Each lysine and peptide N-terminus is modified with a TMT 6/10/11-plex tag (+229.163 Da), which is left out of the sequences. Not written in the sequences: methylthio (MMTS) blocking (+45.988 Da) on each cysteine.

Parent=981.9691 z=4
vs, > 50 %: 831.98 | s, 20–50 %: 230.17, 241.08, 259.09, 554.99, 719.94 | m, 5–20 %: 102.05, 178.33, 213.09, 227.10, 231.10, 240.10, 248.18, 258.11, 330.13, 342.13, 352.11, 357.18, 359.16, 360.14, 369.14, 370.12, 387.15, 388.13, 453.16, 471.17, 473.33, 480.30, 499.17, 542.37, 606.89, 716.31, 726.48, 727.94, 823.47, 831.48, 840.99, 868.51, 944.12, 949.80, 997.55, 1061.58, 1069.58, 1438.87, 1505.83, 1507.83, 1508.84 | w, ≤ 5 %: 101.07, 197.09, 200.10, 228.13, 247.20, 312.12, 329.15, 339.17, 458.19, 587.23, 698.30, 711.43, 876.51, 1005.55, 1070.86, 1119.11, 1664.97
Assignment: Y(ph)EEEEEAQEEEVQEEAPEPEEKPRPK
P(correct): 90%
Elemental formula: C157[13C]12H262N36[15N]3O65P
Calculated mass: 3923.8446 Da
Cleavages seen: 9 of 25
Protein's organism: Mus musculus
Cleavage: one end was not made by the enzyme
Order not shown by the fragments: Y1-V12, P17-E18, P19-E20, P23-R24, P25-K26
Annotated peaks: imm(Q) at 101.07, imm(E) at 102.05, tag ion at 230.17, y2+ at 473.33, y8+++ at 480.30, y5++ at 542.37, y6++ at 606.89, y8-NH3++ at 711.43, y8++ at 719.94, y4+ at 726.48, y11++ at 868.51, y13++ at 997.55, y14++ at 1061.58, y8+ at 1438.87, y10+ at 1664.97

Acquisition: The sample was obtained from Mus musculus. Protein digestion was performed with trypsin. Mass spectrometer used: Orbitrap Fusion Lumos.